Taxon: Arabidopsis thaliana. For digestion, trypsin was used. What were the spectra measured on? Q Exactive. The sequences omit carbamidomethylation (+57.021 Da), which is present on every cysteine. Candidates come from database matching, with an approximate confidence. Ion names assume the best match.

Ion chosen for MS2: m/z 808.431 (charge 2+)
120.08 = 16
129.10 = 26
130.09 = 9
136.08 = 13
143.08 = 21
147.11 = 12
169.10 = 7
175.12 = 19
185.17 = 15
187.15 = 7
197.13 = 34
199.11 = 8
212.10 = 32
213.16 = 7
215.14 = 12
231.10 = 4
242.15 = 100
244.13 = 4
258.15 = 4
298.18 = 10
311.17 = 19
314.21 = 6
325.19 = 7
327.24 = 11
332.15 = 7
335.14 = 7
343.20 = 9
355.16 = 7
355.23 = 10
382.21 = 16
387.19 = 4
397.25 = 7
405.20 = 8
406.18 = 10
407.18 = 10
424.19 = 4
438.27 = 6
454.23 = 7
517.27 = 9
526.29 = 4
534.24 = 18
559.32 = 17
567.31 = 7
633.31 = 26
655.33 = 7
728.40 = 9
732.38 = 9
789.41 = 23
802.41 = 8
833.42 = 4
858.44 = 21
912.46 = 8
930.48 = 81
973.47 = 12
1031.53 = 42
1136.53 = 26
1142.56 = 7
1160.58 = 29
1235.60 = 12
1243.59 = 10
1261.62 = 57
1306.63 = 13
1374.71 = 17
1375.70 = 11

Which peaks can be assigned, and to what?
147.11 → y1
405.20 → y3
534.24 → y4
633.31 → y5
732.38 → y6
833.42 → y7
930.48 → y8
1031.53 → y9
1160.58 → y10
1261.62 → y11
1374.71 → y12
143.08 → b2
242.15 → b3
355.23 → b4
129.10 → y1-H2O
130.09 → y1-NH3
258.15 → y2-H2O
387.19 → y3-H2O
1142.56 → y10-H2O
728.40 → y13-H2O 2+
438.27 → b5-H2O
567.31 → b6-H2O
327.24 → a4
185.17 → internal VI-CO
187.15 → internal IT-CO
197.13 → internal IT-H2O
199.11 → internal TP
213.16 → internal VI
215.14 → internal IT
231.10 → internal TE
298.18 → internal PTV
314.21 → internal VIT
332.15 → internal TET
397.25 → internal PTVV
526.29 → internal PTVVE
655.33 → internal PTVVEE

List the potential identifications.
  AAVITETPTVVEEEK | high

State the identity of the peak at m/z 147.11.
m/z 147.11 is y1: the last residue (K), charge 1+.

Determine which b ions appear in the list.
b2, b3 and b4.

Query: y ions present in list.
y1, y3, y4, y5, y6, y7, y8, y9, y10, y11 and y12.

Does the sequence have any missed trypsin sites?
None were missed.